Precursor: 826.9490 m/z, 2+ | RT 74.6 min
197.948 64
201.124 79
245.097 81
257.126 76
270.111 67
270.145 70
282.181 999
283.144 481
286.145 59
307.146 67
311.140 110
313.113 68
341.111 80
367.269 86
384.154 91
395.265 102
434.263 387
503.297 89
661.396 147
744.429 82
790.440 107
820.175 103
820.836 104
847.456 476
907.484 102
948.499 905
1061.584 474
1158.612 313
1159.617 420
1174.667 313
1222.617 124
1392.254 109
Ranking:
- YFPALLTGEQVSSLK, high, 99%
Modifications: none | Error: +0.8 ppm | Matched intensity: 67% | Backbone bonds with an ion: 8 of 14 | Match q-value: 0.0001 | Measured neutral mass: 1651.883 Da | Order not fixed by the main ion series: Y1-F2, P3-A4, Q10-V11, S12-K15
Identified fragments: 201.124 int(SL); 282.181 int(PAL); 283.144 a(2); 311.140 b(2); 395.265 int(PALL); 434.263 y(4); 661.396 y(6); 790.440 y(7); 847.456 y(8); 948.499 y(9); 1061.584 y(10); 1174.667 y(11)

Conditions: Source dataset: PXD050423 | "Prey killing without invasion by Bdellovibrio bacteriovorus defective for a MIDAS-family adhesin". Sample details: organism: Escherichia coli prey with Bdellovibrio bacteriovorus predator; strain: B. bacteriovorus HD100 Δbd0875 on E. coli S17-1; material: empty bdelloplasts enriched by Percoll gradient; genotype: predator deletion of bd0875 (MIDAS adhesin). Proteolysis was carried out with trypsin. The measurements used Q Exactive as the mass spectrometer and HCD for fragmentation.